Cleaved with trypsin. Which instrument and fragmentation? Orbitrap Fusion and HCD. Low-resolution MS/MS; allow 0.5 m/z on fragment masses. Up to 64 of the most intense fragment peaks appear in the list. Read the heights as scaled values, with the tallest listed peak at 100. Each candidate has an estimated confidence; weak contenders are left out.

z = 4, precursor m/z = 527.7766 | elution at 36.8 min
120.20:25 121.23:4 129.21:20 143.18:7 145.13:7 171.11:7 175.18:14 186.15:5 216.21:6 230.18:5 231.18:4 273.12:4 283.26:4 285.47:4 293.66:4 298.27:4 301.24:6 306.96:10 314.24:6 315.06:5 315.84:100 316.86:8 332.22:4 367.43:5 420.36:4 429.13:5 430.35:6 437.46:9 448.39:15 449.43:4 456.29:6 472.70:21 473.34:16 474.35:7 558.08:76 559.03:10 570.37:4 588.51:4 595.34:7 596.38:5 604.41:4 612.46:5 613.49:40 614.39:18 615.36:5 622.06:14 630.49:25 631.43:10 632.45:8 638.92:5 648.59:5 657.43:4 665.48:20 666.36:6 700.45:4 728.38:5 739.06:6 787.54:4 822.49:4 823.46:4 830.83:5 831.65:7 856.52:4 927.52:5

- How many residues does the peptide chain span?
  It contains 19 residues.

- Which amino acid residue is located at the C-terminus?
  R, that is, arginine.

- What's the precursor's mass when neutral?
  2107.077 Da, i.e. (m/z − 1.00728) × 4.

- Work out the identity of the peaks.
  120.20 = immonium F, 145.13 = a2, 175.18 = y1, 283.26 = b3-H2O, 301.24 = b3, 315.84 = y5 2+, 430.35 = b4-H2O, 437.46 = y7 2+, 448.39 = b4, 449.43 = b4 M+1, 472.70 = y8 2+, 558.08 = y10 2+, 612.46 = y5-H2O, 622.06 = y11 2+, 630.49 = y5, 631.43 = y5 M+1, 665.48 = y12 2+, 739.06 = y13 2+

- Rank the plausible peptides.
  ATKFPSFSQGLAQDPTTRR
How sure: very strong

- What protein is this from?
  Photosystem I P700 chlorophyll a apoprotein A2 (psaB, A0A2P7EI25, Synechococcus lacustris), residues 2 to 20.

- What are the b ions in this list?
  b3 and b4.

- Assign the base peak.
  The ion y5 2+ accounts for m/z 315.84: the last 5 residues (PTTRR), charge 2+.